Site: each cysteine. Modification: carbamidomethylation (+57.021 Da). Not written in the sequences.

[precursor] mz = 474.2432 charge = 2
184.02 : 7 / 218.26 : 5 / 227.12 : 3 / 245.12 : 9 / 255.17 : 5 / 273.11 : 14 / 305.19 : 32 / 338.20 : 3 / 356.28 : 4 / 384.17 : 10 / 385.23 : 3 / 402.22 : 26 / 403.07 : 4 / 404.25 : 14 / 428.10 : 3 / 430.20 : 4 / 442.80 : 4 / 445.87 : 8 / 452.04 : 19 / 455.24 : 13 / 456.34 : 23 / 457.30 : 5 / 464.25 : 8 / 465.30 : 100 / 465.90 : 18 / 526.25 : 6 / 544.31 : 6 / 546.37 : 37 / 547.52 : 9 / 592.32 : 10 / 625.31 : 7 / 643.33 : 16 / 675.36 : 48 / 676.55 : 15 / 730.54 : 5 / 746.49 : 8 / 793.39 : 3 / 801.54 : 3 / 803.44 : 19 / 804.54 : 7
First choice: GSGAEAAVSAK
Confidence in the match: 0.99
Not ruled out: -
Elemental formula: C38H66N12O16 | Calculated mass: 946.4720 Da | Precursor mass error: -0.1 ppm | Matched intensity: 79% | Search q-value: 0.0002
Matched peaks: {"y_2 +AK": 218.26, "y_3 +S": 305.19, "y_4 +V": 404.25, "y_6 +AA": 546.37, "y_7 +E": 675.36, "y_7²⁺": 338.20, "y_8 +A": 746.49, "y_9 +G": 803.44, "y_10²⁺ +S": 445.87, "b_4": 273.11, "b_5 +E": 402.22, "b_7 +AA": 544.31, "b_8 +V": 643.33, "b_3-H2O": 184.02, "b_4-H2O": 255.17, "b_5-H2O": 384.17, "b_6-H2O": 455.24, "b_7-H2O": 526.25, "b_8-H2O": 625.31, "a_4": 245.12, "parent-H2O²⁺": 465.30, "b_5-H2O+i": 385.23, "b_5+i": 403.07, "y_6+i": 547.52, "y_7+i": 676.55, "y_9+i": 804.54}

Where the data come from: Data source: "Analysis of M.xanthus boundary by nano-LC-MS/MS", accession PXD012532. The sample was prepared from Myxococcus xanthus DK 1622. The sample: strain: DK1622; material: colony cells from interaction zone; medium: CTT agar (1.5%); pairing: wild type with wild type (non-boundary); genotype: wild type. Enzymatic digestion was performed using trypsin. Instrument: LTQ Orbitrap Velos; fragmentation: CID. Expect fragment mass errors of up to 0.5 m/z.